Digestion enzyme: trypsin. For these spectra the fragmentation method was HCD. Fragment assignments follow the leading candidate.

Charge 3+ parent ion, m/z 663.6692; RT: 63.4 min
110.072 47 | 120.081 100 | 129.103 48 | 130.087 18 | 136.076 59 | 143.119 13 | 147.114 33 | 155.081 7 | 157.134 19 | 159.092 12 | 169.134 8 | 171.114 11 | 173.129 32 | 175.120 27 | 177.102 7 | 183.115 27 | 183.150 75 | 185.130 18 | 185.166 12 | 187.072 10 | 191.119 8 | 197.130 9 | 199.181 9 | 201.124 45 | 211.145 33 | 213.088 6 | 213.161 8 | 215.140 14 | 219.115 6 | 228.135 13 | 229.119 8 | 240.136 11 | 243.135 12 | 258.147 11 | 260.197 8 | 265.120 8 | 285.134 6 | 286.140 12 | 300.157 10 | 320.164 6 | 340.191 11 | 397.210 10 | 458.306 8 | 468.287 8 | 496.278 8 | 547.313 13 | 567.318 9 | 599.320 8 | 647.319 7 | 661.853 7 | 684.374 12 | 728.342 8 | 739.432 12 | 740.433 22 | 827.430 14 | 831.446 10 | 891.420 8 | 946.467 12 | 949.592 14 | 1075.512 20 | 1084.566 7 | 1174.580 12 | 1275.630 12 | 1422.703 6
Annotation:
  147.11 y1
  547.31 y5
  684.37 y6
  831.45 y7
  946.47 y8
  1075.51 y9
  1174.58 y10
  1275.63 y11
  1422.70 y12
  211.15 b2
  340.19 b3
  397.21 b4
  496.28 b5
  567.32 b6
  129.10 y1-H2O
  130.09 y1-NH3
  258.15 y2-H2O
  183.15 a2
  468.29 a5
  143.12 int. VA-CO
  157.13 int. AL-CO
  171.11 int. VA
  173.13 int. TV-CO
  183.12 int. TV-H2O
  185.13 int. AL
  187.07 int. EG
  191.12 int. AF-CO
  201.12 int. TV
  215.14 int. LE-CO
  219.12 int. AF
  228.14 int. GVA
  229.12 int. VE
  243.14 int. LE
  285.13 int. FH
  286.14 int. EGV
  300.16 int. LEG
  320.16 int. AFT
  110.07 imm H
  120.08 imm F
Sequence: PLEGVAFTVEDFHSALEK
Assignment confidence: high, 99%
Precursor mass error: -1.7 ppm
Matched intensity: 72%
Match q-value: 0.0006
Neutral mass: 1987.986 Da